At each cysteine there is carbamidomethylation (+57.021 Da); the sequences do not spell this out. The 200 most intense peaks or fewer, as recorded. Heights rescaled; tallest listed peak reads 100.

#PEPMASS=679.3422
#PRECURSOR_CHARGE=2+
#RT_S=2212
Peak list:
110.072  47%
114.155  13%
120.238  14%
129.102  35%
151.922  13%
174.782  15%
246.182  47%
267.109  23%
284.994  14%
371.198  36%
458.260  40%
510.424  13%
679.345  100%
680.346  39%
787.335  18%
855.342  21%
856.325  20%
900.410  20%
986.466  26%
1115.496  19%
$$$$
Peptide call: HENKDYLPDVK [good, 90%]
Elemental formula: C60H92N16O20 | Share of listed intensity explained: 57% | Bonds covered: 4 of 10 | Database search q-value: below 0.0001 | Species: Bacillus atrophaeus
Ion assignments: Imm-H = 110.072, y1-H2O = 129.102, y2 = 246.182, b2 = 267.109, y4 = 458.260, precursor++ = 679.345, b6 = 787.335, b7 = 900.410

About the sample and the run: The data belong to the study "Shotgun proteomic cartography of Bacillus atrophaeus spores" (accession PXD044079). The origin of the sample is Bacillus atrophaeus ATCC 9372. Sample details: strain: ATCC 9372; material: spores; extract: SDS-PAGE single band, trypsin digest. The protease here was trypsin. Instrument of acquisition: Q Exactive HF.